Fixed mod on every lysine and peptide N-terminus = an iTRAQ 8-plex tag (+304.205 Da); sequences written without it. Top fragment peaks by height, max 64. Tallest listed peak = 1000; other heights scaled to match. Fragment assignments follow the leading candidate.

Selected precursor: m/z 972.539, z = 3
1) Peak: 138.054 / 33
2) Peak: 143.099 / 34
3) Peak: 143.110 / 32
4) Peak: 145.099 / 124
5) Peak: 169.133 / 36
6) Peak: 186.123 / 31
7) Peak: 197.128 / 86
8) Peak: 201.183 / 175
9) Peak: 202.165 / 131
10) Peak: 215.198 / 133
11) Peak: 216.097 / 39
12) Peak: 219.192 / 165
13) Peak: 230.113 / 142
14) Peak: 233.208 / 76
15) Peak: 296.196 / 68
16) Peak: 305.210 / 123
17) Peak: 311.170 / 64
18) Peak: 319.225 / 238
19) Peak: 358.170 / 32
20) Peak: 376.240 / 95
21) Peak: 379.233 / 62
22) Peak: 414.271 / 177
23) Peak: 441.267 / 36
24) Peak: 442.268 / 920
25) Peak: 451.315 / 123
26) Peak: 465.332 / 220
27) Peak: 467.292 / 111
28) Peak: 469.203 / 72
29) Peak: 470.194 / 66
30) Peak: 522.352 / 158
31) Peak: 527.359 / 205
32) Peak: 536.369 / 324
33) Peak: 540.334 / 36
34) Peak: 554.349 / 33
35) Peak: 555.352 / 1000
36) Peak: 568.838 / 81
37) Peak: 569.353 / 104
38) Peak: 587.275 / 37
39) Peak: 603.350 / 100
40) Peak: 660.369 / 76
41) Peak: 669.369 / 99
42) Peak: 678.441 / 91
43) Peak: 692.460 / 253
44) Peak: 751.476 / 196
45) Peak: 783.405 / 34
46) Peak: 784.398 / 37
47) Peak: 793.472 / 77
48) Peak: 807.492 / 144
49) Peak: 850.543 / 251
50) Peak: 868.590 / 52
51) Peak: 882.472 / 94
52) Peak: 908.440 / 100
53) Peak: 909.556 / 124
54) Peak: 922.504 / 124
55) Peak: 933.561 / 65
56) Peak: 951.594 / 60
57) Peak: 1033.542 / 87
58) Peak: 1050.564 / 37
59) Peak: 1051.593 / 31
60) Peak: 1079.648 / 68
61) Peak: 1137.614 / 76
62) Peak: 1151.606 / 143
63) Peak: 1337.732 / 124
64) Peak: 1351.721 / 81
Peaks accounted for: -
Peptide: no peptide assigned
Precursor neutral mass: 2914.595 Da

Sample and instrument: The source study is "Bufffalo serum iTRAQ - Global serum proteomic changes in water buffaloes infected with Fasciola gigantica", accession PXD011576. Sampled organism(s): Bos taurus. Experimental condition: material: serum; extract: abundant protein depletion (ProteoMiner), tryptic peptides. Proteolysis: trypsin. Mass spectrometer LTQ Orbitrap, fragmentation HCD.